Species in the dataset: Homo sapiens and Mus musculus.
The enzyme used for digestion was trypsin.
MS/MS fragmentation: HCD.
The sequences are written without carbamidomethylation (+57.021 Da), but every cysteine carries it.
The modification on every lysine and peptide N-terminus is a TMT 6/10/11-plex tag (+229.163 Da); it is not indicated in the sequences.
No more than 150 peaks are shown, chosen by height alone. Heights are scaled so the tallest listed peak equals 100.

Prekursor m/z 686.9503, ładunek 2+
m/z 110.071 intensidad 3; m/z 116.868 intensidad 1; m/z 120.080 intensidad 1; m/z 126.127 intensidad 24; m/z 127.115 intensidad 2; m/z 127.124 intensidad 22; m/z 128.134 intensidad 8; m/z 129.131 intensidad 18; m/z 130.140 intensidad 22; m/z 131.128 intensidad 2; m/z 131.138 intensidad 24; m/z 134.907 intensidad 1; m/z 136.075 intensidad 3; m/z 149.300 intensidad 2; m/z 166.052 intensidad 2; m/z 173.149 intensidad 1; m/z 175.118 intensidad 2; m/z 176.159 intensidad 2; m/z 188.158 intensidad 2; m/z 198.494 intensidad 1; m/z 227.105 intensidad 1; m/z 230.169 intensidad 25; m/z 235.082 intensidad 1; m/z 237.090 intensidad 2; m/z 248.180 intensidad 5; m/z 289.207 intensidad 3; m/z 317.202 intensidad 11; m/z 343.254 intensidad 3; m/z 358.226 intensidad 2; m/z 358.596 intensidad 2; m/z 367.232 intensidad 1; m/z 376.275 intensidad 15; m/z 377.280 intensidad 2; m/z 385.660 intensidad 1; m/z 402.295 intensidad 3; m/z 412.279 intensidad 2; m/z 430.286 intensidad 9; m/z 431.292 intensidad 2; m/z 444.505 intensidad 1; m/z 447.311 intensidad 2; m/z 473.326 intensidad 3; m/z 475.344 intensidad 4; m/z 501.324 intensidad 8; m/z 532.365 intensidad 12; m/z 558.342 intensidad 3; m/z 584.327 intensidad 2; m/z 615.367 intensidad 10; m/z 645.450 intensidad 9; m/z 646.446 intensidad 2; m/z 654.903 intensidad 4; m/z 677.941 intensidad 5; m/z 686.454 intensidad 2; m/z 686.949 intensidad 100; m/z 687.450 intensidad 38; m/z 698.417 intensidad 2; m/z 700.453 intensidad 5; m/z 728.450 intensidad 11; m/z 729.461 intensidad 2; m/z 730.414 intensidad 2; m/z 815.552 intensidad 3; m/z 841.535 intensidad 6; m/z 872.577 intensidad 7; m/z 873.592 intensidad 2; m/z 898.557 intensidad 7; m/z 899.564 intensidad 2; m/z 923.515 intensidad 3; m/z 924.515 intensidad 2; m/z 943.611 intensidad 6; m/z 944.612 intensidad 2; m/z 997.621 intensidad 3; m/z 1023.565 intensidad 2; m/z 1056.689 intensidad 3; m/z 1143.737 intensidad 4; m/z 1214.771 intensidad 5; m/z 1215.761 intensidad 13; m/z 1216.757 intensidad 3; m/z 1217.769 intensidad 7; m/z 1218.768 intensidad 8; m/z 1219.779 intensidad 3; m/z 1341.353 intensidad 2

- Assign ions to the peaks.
  376.28 [y1 +K], 475.34 [y2 +V], 532.37 [y3 +G], 645.45 [y4 +I], 815.55 [y6 +GI], 872.58 [y7 +G], 943.61 [y8 +A], 1056.69 [y9 +L], 317.20 [b1 +S], 430.29 [b2 +L], 501.32 [b3 +A], 558.34 [b4 +G], 615.37 [b5 +G], 728.45 [b6 +I], 841.54 [b7 +I], 898.56 [b8 +G], 997.62 [b9 +V], 412.28 [b2-H2O], 289.21 [a1], 402.30 [a2], 473.33 [a3], 700.45 [a6], 677.94 [precursor-H2O++], 686.95 [precursor++], 230.17 [cleaved tag], 126.13 [reporter], 127.12 [reporter], 128.13 [reporter], 129.13 [reporter], 130.14 [reporter], 131.14 [reporter], 377.28 [y1 iso1], 431.29 [b2 iso1], 687.45 [precursor++ iso1], 899.56 [b8 iso1], 944.61 [y8 iso1]

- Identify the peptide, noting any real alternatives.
  SLAGGIIGVK - 0.99